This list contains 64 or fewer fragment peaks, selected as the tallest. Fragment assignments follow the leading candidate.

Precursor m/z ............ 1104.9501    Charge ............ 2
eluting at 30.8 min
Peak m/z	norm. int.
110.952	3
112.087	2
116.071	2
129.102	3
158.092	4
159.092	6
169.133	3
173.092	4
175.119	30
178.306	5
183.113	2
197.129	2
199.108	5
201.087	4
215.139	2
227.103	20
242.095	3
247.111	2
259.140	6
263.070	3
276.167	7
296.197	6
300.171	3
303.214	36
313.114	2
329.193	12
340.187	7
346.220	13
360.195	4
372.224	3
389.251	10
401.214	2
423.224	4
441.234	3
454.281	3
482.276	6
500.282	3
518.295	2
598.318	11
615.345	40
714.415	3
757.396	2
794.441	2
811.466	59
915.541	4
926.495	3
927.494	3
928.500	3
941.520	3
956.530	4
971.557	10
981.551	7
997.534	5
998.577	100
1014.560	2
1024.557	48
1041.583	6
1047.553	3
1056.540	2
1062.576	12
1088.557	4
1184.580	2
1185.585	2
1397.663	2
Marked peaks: y1+ 175.119, y2+ 276.167, y3+ 389.251, y4+ 518.295, y5+ 615.345, y6+ 714.415, y7+ 811.466, y8+ 926.495, y10+ 1184.580, b2+ 201.087, y1-NH3+ 158.092, y2-NH3+ 259.140, y3-NH3+ 372.224, y4-H2O+ 500.282, y5-NH3+ 598.318, y7-NH3+ 794.441, a2+ 173.092, PEI internal 340.187, PVPE internal 423.224, PEIT internal 441.234, R-NH3 immonium 112.087, y8+ isotope 927.494, y8+ 2nd isotope 928.500, y10+ isotope 1185.585
Suggested sequence: AEGDNM[Oxidation]DM[Oxidation]EEEDPVPEITR
ID confidence: very high
Modified residues: oxidation on M6 and oxidation on M8
Elemental formula: C87H137N23O40S2
Theoretical neutral mass: 2207.8835 Da
Share of listed intensity explained: 37%
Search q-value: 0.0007

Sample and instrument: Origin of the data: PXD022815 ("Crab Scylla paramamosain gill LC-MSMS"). Species: Scylla paramamosain. Proteolysis was carried out with trypsin. Fragmentation by HCD; spectra measured on Orbitrap Fusion Lumos.